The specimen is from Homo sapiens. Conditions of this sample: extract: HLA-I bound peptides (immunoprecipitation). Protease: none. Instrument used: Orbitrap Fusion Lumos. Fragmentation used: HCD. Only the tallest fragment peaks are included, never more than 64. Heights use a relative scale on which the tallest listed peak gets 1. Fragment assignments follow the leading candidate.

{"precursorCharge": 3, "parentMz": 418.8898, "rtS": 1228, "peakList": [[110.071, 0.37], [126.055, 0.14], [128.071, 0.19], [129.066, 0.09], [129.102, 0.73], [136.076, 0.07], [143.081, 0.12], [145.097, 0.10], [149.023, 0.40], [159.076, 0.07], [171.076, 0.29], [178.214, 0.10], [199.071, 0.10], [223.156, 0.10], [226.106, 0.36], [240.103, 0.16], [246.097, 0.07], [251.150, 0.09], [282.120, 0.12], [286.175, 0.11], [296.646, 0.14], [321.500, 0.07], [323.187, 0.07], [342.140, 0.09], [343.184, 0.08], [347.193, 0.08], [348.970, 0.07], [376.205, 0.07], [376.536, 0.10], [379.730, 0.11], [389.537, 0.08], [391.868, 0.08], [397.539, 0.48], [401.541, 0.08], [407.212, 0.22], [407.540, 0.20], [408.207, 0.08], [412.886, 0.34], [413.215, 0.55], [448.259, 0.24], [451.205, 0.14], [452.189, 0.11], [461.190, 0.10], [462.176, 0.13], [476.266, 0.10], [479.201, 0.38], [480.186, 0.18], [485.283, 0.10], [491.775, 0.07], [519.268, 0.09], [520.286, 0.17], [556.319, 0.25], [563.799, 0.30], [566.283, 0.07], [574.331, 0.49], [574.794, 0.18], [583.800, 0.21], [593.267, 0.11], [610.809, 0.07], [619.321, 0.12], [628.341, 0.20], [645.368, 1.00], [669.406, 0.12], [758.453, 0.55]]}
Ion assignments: {"Imm-H": 110.071, "internal AA": 143.081, "b2-NH3": 199.071, "internal HL-CO": 223.156, "b5-H2O++": 240.103, "internal HL": 251.150, "internal GSH": 282.120, "b6-H2O++": 296.646, "y6++": 323.187, "b4-H2O": 342.140, "y3": 347.193, "y11+++": 376.205, "y7++": 379.730, "precursor-H2O+++": 412.886, "precursor-NH3+++": 413.215, "y8++": 448.259, "b5-H2O": 479.201, "b5-NH3": 480.186, "y4-H2O": 485.283, "y9++": 491.775, "y10++": 520.286, "y5-H2O": 556.319, "y11++": 563.799, "y5": 574.331, "b11-NH3++": 574.794, "b6-NH3": 593.267, "y6-NH3": 628.341, "y6": 645.368, "y7": 758.453}
Peptide: QSGSHLAAREKA
How sure: 99%
Molecular formula: C51H87N19O18; Mass error: -0.1 ppm; Cleavages seen: 8 of 11; Source protein: Catalase (CAT, P04040); Residues: 514-525; Protein's organism: Homo sapiens; Neutral mass: 1253.648 Da; Order taken from the database: A8-R9, E10-A12